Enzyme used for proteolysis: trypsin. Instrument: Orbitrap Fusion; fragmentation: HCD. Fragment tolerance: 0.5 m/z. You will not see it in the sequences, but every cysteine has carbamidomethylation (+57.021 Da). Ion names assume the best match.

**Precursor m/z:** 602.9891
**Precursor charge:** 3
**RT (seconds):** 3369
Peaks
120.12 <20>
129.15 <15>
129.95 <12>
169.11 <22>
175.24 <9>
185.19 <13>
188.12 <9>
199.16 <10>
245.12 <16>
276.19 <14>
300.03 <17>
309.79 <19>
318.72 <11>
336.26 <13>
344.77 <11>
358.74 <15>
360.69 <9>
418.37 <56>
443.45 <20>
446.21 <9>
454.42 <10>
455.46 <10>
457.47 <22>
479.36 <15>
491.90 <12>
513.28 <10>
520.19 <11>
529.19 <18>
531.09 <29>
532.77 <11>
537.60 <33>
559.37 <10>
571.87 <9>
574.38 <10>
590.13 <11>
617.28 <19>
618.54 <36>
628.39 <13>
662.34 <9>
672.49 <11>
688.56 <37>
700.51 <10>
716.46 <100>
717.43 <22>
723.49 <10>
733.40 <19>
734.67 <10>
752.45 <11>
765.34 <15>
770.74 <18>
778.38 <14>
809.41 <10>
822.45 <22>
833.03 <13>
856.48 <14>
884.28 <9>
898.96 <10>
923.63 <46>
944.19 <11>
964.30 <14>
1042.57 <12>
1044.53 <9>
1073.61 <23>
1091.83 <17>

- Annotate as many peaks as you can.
  175.24: y1 +R | 418.37: y4 +GVS | 618.54: y6 +SI | 822.45: y8 +GF | 923.63: y9 +T | 1091.83: y11 +PA | 752.45: y15^2+ | 520.19: b4 | 617.28: b5 +P | 716.46: b6 +V | 358.74: b6^2+ | 1042.57: b10 | 537.60: y11-H2O^2+ | 276.19: a2 | 120.12: imm(F) | 717.43: b6 13C

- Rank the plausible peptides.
  FRSEPVPATGFSIGVSR - 99%